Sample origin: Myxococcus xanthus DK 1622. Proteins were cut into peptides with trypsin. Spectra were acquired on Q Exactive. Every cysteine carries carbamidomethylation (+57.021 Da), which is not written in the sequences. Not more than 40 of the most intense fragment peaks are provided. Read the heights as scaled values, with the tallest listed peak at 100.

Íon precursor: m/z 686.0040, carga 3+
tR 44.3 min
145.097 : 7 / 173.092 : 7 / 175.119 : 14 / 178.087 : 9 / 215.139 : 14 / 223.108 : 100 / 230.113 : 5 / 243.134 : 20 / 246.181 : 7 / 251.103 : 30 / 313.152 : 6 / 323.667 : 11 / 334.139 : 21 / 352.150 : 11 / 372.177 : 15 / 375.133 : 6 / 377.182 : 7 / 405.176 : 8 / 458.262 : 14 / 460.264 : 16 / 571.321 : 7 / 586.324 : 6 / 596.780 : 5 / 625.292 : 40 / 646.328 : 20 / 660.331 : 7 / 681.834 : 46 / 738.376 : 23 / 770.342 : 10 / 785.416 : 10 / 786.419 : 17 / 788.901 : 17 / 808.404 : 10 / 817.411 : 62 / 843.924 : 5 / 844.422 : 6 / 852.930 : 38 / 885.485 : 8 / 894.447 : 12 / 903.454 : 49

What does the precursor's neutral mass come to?
Applying (m/z − 1.00728) × 3 yields 2054.990 Da.

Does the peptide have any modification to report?
Yes, deamidation on N15.

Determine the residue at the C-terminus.
Arginine, R.

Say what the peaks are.
175.119 y1, 460.264 y3, 646.328 y5, 323.667 y5++, 596.780 y11++, 625.292 y12++, 681.834 y13++, 738.376 y14++, 788.901 y15++, 817.411 y16++, 852.930 y17++, 903.454 y18++, 251.103 b2, 352.150 b3, 372.177 y6-H2O++, 808.404 y16-H2O++, 843.924 y17-H2O++, 844.422 y17-NH3++, 894.447 y18-H2O++, 334.139 b3-H2O, 405.176 b4-H2O, 223.108 a2, 145.097 internal TA-CO, 173.092 internal TA, 215.139 internal TI, 230.113 internal TAG

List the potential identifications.
1. SYTAGTILGSGTVSN[+0.9840]ADRER (prob. 95%)

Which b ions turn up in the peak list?
b2 and b3.

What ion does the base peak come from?
m/z 223.108 = a2; the first 2 residues (SY), charge 1+, minus CO.